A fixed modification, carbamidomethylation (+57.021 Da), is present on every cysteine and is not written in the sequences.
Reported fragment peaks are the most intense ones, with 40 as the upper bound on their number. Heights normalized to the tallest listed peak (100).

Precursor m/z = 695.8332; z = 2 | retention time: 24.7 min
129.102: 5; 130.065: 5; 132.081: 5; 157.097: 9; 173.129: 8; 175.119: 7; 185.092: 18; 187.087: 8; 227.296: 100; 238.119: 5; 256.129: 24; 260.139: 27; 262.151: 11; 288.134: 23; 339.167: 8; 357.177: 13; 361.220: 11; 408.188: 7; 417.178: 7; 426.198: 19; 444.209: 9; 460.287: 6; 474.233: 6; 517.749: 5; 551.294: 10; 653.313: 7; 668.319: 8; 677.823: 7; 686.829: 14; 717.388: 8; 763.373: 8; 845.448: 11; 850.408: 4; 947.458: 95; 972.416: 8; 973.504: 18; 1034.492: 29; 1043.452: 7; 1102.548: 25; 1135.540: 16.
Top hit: SPATSPSPDSAAFR
ID confidence: near certain, 99%
Not ruled out: none close
Modified residues: none
Precursor error: -0.4 ppm
Protein: Tensin-1 (TNS1, Q9HBL0)
Residues: 1469-1482
Precursor neutral mass: 1389.652 Da
Termini: one end was not made by the enzyme
Stretches of unproven order: S1-P2, P8-D9, S10-F13
Explained peaks: 157.097: a2; 175.119: y1; 185.092: b2; 238.119: b3-H2O; 256.129: b3; 339.167: b4-H2O; 357.177: b4; 426.198: b5-H2O; 444.209: b5; 474.233: y9++; 517.749: y10++; 551.294: y5; 686.829: p-H2O++; 763.373: y7; 850.408: y8; 947.458: y9; 1034.492: y10; 1135.540: y11

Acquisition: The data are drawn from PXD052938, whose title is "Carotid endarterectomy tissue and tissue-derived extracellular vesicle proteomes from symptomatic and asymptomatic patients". Sample source (organism): Homo sapiens. The protease here was trypsin. Instrument: Orbitrap Exploris 480; fragmentation: HCD.